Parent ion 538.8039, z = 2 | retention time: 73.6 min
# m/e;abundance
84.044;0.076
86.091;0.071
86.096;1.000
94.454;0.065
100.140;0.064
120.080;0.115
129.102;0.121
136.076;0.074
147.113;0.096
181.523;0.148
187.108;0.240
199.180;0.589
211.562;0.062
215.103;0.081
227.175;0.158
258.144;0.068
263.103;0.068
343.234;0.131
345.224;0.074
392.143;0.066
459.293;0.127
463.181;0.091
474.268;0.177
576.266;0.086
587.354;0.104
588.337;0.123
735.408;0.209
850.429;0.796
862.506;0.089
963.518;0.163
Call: LLDFEALQK [0.99]
PTMs: none | Monoisotopic mass: 1075.5914 Da | Intensity explained: 72% | Bond coverage: 6 of 8 | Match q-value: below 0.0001 | Species: Toxoplasma gondii | Residues whose order the peaks leave open: A6-Q8
Peak assignments:
147.113 → y1+
459.293 → y4+
588.337 → y5+
735.408 → y6+
850.429 → y7+
963.518 → y8+
227.175 → b2+
129.102 → y1-H2O+
258.144 → y2-NH3+
199.180 → a2+
263.103 → internal-DF
392.143 → internal-DFE
463.181 → internal-DFEA
84.044 → imm E-H2O
86.096 → imm L/I
120.080 → imm F

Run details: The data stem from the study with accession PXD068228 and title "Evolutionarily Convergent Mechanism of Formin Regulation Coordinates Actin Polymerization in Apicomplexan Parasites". Source organism: Toxoplasma gondii ME49. Digested with trypsin. Which instrument? Orbitrap Eclipse.